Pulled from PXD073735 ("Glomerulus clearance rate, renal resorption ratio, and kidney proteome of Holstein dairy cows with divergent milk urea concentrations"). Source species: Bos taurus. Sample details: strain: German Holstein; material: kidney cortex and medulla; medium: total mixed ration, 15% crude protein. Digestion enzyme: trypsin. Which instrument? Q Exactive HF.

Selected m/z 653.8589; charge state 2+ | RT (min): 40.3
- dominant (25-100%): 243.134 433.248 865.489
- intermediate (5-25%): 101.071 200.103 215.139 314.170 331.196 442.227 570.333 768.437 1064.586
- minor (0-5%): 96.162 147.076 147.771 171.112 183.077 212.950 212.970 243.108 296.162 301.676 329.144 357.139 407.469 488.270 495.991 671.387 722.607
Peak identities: 101.07 -> Q immonium, 200.10 -> AQ internal, 215.14 -> a2, 243.13 -> b2, 296.16 -> b3-18, 314.17 -> b3, 329.14 -> EAQ internal, 433.25 -> y8^2, 442.23 -> b4, 488.27 -> y9-18^2, 570.33 -> y5, 671.39 -> y6, 768.44 -> y7, 865.49 -> y8, 1064.59 -> y10
Best match: LEAQPPTPGQLR - 99%
Formula: C57H95N17O18
Precursor error: -0.7 ppm
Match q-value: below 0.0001
Protein: Transmembrane protein 65 (TMEM65, Q0VCH8)
Precursor neutral mass: 1305.703 Da
Stretches of unproven order: L1-E2, P8-R12